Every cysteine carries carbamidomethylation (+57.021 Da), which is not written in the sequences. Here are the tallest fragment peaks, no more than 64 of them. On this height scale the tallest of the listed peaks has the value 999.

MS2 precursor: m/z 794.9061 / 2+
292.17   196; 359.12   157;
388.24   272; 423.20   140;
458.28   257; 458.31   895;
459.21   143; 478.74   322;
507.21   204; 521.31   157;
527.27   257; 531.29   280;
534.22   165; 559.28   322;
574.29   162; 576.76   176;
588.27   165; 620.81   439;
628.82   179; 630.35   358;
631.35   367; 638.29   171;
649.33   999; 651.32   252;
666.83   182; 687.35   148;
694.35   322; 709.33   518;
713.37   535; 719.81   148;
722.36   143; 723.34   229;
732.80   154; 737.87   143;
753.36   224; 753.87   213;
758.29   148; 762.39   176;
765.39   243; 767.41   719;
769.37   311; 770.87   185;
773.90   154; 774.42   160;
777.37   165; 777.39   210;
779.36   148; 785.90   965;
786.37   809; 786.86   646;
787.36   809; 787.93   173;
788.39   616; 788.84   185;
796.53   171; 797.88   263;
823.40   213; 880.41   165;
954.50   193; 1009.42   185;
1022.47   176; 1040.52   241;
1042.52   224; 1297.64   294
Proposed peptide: YKGSLSGEHGDGILR [confident, 99%]
Formula: C68H109N21O23; Explained intensity: 33%; Cleavages seen: 8 of 14; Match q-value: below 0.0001; Order not shown by the fragments: S4-L5, S6-E8, G10-D11, G12-I13, L14-R15
Annotated peaks: {"y4": 458.31, "y6": 630.35, "y7": 767.41, "y10": 1040.52, "y12++": 620.81, "y13": 1297.64, "y13++": 649.33, "y14++": 713.37, "b2": 292.17, "b13++": 651.32, "b5-H2O": 531.29, "precursor-H2O++": 785.90}

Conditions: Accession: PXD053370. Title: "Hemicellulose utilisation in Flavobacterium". Source organism: Flavobacterium sp. F52. Sample conditions: strain: DSM2064 (UW101); material: whole cells; medium: minimal A medium with xyloglucan. Enzymatic digestion was performed using trypsin. Acquired on Orbitrap Fusion.